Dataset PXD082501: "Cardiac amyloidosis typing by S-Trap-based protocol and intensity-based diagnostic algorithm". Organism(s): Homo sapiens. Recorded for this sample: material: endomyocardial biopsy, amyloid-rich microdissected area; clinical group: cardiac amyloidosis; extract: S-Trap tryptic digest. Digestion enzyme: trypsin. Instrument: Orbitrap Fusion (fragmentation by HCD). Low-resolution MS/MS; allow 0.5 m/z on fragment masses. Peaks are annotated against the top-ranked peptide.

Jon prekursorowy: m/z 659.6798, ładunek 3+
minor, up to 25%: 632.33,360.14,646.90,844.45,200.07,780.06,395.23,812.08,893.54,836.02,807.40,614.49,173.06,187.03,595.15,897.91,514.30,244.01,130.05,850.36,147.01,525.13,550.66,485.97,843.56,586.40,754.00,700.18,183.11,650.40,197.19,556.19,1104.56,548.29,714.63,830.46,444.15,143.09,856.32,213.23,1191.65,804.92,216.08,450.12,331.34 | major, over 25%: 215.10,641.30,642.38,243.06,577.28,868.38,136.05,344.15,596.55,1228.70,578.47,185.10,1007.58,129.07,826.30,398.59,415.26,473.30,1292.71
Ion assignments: y1 +K (147.01) | y3 +K(+14.02)A (360.14) | y4 +I (473.30) | y5 +I (586.40) | y6 +Q (714.63) | y7 +E (843.56) | y9 +NM(+15.99) (1104.56) | y10 +S (1191.65) | y10 2+ (596.55) | y11 +T (1292.71) | y11 2+ (646.90) | y13 2+ +DV (754.00) | y15 2+ +LD (868.38) | b2 +LE (243.06) | b11 2+ (632.33) | y1-H2O (129.07) | y2-H2O (200.07) | a2 (215.10)
Candidates, best first:
  LELDDVTSNM(+15.99)EQIIK(+14.02)AK	90%
Mass error: +2.0 ppm
Matched intensity: 33%
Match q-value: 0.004
Residues whose order the peaks leave open: L1-E2, L3-D4, D5-V6, N9-M10, K15-A16